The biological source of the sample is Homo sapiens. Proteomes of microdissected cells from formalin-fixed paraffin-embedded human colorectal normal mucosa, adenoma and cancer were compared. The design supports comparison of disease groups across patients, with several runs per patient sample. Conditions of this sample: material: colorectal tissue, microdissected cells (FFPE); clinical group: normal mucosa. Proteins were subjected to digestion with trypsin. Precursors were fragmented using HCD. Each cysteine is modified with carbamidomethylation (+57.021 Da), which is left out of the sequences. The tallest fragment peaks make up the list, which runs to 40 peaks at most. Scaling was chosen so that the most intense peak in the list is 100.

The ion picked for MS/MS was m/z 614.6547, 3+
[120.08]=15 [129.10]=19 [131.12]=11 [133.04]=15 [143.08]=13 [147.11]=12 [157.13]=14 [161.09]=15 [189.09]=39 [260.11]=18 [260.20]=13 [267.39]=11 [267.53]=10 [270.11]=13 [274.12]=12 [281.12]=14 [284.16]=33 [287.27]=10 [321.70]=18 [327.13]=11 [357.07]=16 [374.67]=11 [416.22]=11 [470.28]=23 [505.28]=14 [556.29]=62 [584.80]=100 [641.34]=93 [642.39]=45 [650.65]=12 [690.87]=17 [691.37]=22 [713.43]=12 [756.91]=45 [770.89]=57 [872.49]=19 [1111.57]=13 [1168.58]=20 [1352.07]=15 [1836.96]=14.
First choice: TSLCVLGPGDEAPLERK [0.99]
Modified residues: only the fixed ones | Formula: C78H132N22O27S | Monoisotopic mass: 1840.9353 Da | Share of listed intensity explained: 69% | Protein: Dysferlin (DYSF, O75923) | Protein positions: 339-355
Labelled peaks:
[120.08]=15[n/a] [129.10]=19[y1-H2O] [131.12]=11[n/a] [133.04]=15[Imm-C(cam)] [143.08]=13[n/a] [147.11]=12[y1] [157.13]=14[n/a] [161.09]=15[a2] [189.09]=39[b2] [260.11]=18[int(CV)] [260.20]=13[n/a] [267.39]=11[n/a] [267.53]=10[n/a] [270.11]=13[int(PGD)] [274.12]=12[int(LC)] [281.12]=14[n/a] [284.16]=33[b3-H2O] [287.27]=10[n/a] [321.70]=18[y5 2+] [327.13]=11[int(GPGD)] [357.07]=16[n/a] [374.67]=11[n/a] [416.22]=11[n/a] [470.28]=23[n/a] [505.28]=14[n/a] [556.29]=62[y10 2+] [584.80]=100[y11 2+] [641.34]=93[y12 2+] [642.39]=45[y5] [650.65]=12[n/a] [690.87]=17[y13 2+] [691.37]=22[y13 2+ M+1] [713.43]=12[y6] [756.91]=45[n/a] [770.89]=57[y14 2+] [872.49]=19[n/a] [1111.57]=13[y10] [1168.58]=20[y11] [1352.07]=15[n/a] [1836.96]=14[n/a].